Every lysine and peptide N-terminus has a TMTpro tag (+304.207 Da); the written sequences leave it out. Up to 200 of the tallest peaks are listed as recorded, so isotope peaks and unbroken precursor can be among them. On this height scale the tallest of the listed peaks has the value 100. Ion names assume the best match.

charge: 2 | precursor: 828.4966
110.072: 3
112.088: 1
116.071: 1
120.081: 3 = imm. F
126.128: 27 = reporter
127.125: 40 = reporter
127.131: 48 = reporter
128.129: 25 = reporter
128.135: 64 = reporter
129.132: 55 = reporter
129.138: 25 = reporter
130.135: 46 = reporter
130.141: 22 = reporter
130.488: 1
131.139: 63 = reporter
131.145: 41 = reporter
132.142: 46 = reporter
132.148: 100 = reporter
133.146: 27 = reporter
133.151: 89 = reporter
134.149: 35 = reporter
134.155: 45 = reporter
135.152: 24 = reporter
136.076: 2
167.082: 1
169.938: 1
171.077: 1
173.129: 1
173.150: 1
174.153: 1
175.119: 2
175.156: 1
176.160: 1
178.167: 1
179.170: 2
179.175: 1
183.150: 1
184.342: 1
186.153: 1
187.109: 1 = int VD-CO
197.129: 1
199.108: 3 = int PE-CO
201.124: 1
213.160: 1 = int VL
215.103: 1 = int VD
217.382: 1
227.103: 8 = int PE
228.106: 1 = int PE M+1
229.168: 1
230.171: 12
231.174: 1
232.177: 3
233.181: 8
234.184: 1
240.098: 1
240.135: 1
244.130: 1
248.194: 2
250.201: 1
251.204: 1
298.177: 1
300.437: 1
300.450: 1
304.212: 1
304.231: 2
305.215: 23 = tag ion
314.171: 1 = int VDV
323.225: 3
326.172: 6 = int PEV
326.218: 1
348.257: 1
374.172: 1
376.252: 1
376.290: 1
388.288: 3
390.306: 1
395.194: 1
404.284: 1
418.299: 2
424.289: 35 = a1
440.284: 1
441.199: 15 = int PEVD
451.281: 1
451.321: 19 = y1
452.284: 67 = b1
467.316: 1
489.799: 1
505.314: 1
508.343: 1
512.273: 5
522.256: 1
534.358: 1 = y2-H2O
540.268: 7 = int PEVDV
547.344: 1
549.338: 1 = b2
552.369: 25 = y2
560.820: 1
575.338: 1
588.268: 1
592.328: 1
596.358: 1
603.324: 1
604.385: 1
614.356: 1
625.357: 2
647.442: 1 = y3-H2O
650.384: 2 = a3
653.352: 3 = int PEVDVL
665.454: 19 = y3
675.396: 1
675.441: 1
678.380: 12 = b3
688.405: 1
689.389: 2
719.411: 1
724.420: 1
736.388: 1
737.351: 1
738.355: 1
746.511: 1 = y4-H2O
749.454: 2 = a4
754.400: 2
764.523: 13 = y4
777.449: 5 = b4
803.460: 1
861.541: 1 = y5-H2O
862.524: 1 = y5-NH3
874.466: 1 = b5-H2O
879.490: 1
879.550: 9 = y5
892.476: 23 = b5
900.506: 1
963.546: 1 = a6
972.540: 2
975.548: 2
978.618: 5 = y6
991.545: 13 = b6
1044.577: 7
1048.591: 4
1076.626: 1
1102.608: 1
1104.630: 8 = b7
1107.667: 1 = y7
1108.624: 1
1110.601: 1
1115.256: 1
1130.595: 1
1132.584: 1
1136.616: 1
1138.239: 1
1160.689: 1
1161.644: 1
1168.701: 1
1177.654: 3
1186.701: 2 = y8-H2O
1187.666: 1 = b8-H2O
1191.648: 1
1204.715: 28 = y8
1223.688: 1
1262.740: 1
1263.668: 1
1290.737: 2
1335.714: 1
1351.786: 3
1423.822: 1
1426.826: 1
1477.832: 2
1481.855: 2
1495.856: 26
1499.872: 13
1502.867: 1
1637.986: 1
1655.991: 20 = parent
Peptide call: FPEVDVLTK (confidence 99%)
Molecular formula: C65[13C]14H128N12[15N]4O21
Share of listed intensity explained: 87%
Bond coverage: 8 of 8
Protein match: Apolipoprotein B-100 (APOB, P04114)
Position in protein: 3791-3799
Taxon: Homo sapiens
Residues whose order the peaks leave open: none

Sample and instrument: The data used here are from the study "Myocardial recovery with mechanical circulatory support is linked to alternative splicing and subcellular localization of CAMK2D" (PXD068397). This sample is of Homo sapiens origin. The peptides result from digestion with trypsin. Instrument of acquisition: Q Exactive HF-X. Fragments with a clear isotope pattern were recalculated as singly charged ions.